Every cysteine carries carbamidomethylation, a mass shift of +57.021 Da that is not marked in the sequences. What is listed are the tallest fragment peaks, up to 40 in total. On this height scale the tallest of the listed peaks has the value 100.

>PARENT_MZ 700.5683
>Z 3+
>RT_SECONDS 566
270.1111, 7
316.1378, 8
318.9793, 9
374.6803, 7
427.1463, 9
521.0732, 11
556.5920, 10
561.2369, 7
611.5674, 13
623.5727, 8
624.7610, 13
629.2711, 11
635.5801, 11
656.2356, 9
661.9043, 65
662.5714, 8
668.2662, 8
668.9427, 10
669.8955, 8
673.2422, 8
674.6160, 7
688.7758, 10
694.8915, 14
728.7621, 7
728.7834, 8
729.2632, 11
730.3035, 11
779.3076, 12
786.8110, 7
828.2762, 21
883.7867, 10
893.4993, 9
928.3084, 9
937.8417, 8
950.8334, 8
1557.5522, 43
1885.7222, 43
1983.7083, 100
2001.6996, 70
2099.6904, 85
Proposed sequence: EGEET(ph)EGS(ph)EEDDKENDK (prob. 90%)
Modifications: phosphorylation on T5 and phosphorylation on S8
Calculated mass: 2098.6777 Da
Explained intensity: 33%
Protein match: Nuclear autoantigenic sperm protein (NASP, P49321)
Taxon: Homo sapiens
Measured neutral mass: 2098.683 Da
Order not fixed by the main ion series: E1-E4, T5-E6, G7-S8, E9-D11, D12-K17
Assignments: {"374.6803": "y6++", "561.2369": "y9++", "673.2422": "y11++", "828.2762": "y13++", "688.7758": "y12-H3PO4++", "728.7621": "y12-H2O++", "729.2632": "y12-NH3++", "1557.5522": "y13-H3PO4", "883.7867": "y14-H2O++", "427.1463": "b4-H2O", "928.3084": "b16-H3PO4++", "694.8915": "prec-NH3+++", "2099.6904": "prec"}

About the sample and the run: Biological source: Homo sapiens. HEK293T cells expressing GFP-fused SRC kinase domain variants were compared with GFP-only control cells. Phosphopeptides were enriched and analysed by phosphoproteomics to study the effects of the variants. Sample details: strain: HEK293T; material: cell lysate; extract: TiO2 phosphopeptide enrichment. Proteins were digested with trypsin.